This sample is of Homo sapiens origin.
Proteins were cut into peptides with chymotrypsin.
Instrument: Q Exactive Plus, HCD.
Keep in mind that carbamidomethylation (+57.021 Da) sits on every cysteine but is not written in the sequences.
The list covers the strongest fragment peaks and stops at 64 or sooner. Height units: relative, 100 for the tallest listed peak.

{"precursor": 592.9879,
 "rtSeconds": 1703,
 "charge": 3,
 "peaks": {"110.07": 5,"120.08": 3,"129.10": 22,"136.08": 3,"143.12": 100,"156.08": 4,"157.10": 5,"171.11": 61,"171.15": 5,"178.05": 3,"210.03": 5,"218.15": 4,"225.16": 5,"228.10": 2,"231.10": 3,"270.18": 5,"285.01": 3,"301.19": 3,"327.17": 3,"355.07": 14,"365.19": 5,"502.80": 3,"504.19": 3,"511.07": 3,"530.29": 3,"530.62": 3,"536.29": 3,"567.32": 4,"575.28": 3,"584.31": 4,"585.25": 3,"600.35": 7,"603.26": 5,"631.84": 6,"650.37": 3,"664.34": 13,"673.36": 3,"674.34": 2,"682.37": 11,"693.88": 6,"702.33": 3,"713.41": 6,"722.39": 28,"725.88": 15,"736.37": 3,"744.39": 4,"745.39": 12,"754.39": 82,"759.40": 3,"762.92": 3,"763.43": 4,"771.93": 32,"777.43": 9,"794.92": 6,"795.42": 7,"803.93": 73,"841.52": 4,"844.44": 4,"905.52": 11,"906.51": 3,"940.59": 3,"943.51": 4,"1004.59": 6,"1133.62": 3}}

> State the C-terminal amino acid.
Lysine, i.e. K.

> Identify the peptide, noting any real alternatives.
AVVGSTEEVKIGNKM[Oxidation]AK
Conf.: 0.99

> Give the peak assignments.
mz,ion
218.15,y2
365.19,y3
664.34,y6
777.43,y7
905.52,y8
1004.59,y9
502.80,y9++
1133.62,y10
567.32,y10++
631.84,y11++
682.37,y12++
725.88,y13++
754.39,y14++
803.93,y15++
536.29,y15+++
171.11,b2
270.18,b3
129.10,y1-H2O
301.19,y3-CH4SO
600.35,y6-CH4SO
841.52,y8-CH4SO
650.37,y12-CH4SO++
673.36,y12-H2O++
693.88,y13-CH4SO++
722.39,y14-CH4SO++
745.39,y14-H2O++
771.93,y15-CH4SO++
794.92,y15-H2O++
795.42,y15-NH3++
143.12,a2
157.10,internal VG
231.10,internal TE